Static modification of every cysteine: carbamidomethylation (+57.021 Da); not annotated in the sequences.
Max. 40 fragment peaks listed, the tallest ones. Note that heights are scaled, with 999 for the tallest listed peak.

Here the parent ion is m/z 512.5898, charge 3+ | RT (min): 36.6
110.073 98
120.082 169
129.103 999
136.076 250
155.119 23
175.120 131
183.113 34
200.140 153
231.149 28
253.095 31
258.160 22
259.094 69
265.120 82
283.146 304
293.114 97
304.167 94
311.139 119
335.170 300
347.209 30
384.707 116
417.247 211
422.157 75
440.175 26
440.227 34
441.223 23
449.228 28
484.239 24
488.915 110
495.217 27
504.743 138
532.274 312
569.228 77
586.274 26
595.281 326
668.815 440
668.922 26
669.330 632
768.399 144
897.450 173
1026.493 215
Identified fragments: 175.120 [y(1) +R], 304.167 [y(2) +E], 417.247 [y(3) +L], 532.274 [y(4) +D], 669.330 [y(5) +H], 335.170 [y(5)(2+)], 768.399 [y(6) +V], 384.707 [y(6)(2+)], 897.450 [y(7) +E], 449.228 [y(7)(2+)], 1026.493 [y(8) +E], 595.281 [y(9)(2+) +Y], 668.815 [y(10)(2+) +F], 488.915 [y(11)(3+) +K], 200.140 [b(2) +AK], 347.209 [b(3) +F], 440.227 [y(7)-H2O(2+)], 504.743 [y(8)-H2O(2+)], 586.274 [y(9)-H2O(2+)], 183.113 [b(2)-NH3], 253.095 [int HD], 259.094 [int EE], 265.120 [int YE-CO], 283.146 [int FY-CO], 293.114 [int YE], 311.139 [int FY], 422.157 [int YEE], 569.228 [int FYEE], 110.073 [imm. H], 120.082 [imm. F], 136.076 [imm. Y]
Interpretation: AKFYEEVHDLER
How sure: confident
Next best: none
PTMs: none; Formula: C69H102N18O22; Observed mass: 1534.748 Da

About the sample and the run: Source organism: Homo sapiens. The experiment used HCD for fragmentation.